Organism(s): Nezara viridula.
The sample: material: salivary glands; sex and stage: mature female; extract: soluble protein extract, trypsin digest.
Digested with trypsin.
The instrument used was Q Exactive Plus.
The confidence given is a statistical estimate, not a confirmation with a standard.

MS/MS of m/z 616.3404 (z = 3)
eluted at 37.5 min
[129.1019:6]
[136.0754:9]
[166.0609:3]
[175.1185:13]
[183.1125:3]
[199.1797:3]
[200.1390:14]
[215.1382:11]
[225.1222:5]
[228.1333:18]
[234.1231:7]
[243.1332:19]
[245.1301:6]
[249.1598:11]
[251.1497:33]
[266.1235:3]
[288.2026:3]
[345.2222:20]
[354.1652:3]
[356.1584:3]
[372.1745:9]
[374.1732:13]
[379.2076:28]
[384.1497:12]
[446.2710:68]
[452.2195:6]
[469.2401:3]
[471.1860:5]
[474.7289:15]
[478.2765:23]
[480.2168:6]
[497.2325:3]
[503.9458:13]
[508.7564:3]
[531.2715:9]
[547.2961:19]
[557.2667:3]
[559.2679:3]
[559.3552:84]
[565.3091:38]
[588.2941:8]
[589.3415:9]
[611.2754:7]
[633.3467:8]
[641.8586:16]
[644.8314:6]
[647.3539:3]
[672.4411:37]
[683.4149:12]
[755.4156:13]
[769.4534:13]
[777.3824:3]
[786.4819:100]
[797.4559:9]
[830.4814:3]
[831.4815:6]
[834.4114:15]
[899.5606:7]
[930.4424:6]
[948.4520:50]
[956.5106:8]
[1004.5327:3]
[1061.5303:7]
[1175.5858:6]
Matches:
1. LHQVSPN(deam)GNINLLTGIR [0.95]
Modified residues: deamidation on N7
Elemental formula: C80H135N25O25
Calculated monoisotopic mass: 1846.0061 Da
Bonds covered: 14 of 16
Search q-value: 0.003
Neutral mass: 1845.999 Da
Residues the ladder does not order: L1-H2, P6-N7
Fragment matches: y1 175.1185, int QV-28 200.1390, int LT 215.1382, int QV 228.1333, b2 251.1497, int HQ 266.1235, y2 288.2026, y3 345.2222, b3 379.2076, int PN(deam)GN 384.1497, y4 446.2710, b9^2 474.7289, b4 478.2765, int PN(deam)GNI 497.2325, b10^2 531.2715, b5-18 547.2961, y5 559.3552, b5 565.3091, b11^2 588.2941, int PN(deam)GNIN 611.2754, y12-17^2 633.3467, y12^2 641.8586, b12^2 644.8314, y6 672.4411, y7-17 769.4534, b7 777.3824, y7 786.4819, b8 834.4114, y8 899.5606, b9-18 930.4424, b9 948.4520, b10 1061.5303, b11 1175.5858